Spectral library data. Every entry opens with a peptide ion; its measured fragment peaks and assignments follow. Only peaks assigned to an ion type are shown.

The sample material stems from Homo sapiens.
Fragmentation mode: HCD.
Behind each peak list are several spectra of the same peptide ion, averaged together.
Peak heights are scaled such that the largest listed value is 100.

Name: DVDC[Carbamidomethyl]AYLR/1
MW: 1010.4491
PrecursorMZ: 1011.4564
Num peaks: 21
133.043 2 C(cam) immonium
175.119 19 y(1)
288.203 2 y(2)
347.103 2 int. DC[Carbamidomethyl]A
395.139 3 int. C[Carbamidomethyl]AY
451.268 3 y(3)
490.161 2 b(4)
505.279 2 y(4)-NH3
510.165 2 int. DC[Carbamidomethyl]AY
522.305 4 y(4)
561.198 7 b(5)
665.309 3 y(5)-NH3
682.335 100 y(5)
696.267 2 a(6)
724.261 7 b(6)
779.353 2 y(6)-H2O
780.337 3 y(6)-NH3
797.362 17 y(6)
837.345 2 b(7)
896.431 52 y(7)
994.428 18 parent-NH3
Confidence: very strong

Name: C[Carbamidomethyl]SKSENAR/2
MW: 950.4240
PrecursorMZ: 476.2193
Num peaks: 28
112.087 1 R-NH3 immonium
133.043 19 a(1)
158.092 2 y(1)-NH3
175.119 12 y(1)
198.124 1 int. SK-H2O
216.134 13 int. SK
220.075 21 a(2)
230.059 3 b(2)-H2O
246.156 2 y(2)
248.070 12 b(2)
343.171 2 y(3)-NH3
344.174 6 y(6)-NH3++
352.688 15 y(6)++
358.155 1 b(3)-H2O
360.199 11 y(3)
376.165 2 b(3)
387.200 3 y(7)-H2O++
396.204 12 y(7)++
463.198 2 b(4)
467.214 24 parent-H2O++
467.708 26 parent-NH3++
489.241 17 y(4)
558.263 5 y(5)-H2O
576.274 100 y(5)
687.341 4 y(6)-NH3
704.369 45 y(6)
773.390 1 y(7)-H2O
791.400 21 y(7)
Confidence: very strong